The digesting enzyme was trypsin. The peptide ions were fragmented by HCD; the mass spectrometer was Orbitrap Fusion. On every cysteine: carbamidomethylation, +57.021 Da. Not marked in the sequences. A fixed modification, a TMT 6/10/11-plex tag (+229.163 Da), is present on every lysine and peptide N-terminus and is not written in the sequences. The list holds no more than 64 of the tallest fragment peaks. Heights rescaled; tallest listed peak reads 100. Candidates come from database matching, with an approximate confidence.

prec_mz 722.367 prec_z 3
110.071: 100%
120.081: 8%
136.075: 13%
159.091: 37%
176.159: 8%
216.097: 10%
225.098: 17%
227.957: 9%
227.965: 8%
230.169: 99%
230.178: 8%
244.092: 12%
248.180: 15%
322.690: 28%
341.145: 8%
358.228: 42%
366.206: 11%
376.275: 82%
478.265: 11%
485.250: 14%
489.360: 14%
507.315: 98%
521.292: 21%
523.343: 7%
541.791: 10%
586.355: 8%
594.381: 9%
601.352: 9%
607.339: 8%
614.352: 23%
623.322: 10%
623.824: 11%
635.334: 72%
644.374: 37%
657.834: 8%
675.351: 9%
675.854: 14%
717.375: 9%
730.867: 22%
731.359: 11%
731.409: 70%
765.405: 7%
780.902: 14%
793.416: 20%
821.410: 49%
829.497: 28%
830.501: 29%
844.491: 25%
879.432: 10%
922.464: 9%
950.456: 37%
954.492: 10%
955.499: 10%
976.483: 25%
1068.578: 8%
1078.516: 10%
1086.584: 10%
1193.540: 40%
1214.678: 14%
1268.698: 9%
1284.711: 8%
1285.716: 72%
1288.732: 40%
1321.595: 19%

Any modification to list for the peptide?
No.

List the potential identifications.
QYNWEQDQISHMK
How sure: 99%
Runners-up: none in contention

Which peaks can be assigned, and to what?
110.071 Imm-H, 136.075 Imm-Y, 159.091 Imm-W, 216.097 internal-QD-28, 225.098 internal-SH, 230.169 cleaved tag, 244.092 internal-QD, 322.690 y3^2, 358.228 b1, 366.206 y4^2, 376.275 y1, 478.265 y6-17^2, 507.315 y2, 521.292 b2, 607.339 a3, 635.334 b3, 644.374 y3, 731.409 y4, 793.416 a4, 821.410 b4, 844.491 y5, 922.464 a5, 950.456 b5, 1078.516 b6, 1193.540 b7, 1321.595 b8